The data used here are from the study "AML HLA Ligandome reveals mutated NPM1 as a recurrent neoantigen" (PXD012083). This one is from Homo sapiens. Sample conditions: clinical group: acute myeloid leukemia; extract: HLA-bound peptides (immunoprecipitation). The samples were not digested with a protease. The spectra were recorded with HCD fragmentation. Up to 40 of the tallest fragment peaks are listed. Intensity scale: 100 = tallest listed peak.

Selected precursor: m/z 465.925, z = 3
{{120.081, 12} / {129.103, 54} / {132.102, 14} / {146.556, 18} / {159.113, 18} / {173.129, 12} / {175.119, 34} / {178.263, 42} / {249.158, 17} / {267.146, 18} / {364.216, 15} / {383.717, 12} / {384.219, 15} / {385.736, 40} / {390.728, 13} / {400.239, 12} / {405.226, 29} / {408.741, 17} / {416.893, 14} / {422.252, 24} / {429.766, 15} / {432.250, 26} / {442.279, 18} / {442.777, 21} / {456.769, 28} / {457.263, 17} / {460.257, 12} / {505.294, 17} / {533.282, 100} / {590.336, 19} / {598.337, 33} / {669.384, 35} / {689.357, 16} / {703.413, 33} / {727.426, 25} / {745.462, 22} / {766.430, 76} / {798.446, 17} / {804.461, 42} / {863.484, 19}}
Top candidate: RTFQPPATGHKR
Assignment confidence: firm
Bond coverage: 6 of 11 | From protein: Gasdermin-D (GSDMD, P57764) | Species: Homo sapiens | Precursor neutral mass: 1394.753 Da | Order not shown by the fragments: R1-F3, T8-K11
Identified fragments: 120.081 (F immonium), 175.119 (y1), 267.146 (b4 2+), 383.717 (y7 2+), 405.226 (b3), 432.250 (y8 2+), 460.257 (p-NH3 3+), 533.282 (b4), 598.337 (y5), 669.384 (y6), 766.430 (y7), 863.484 (y8)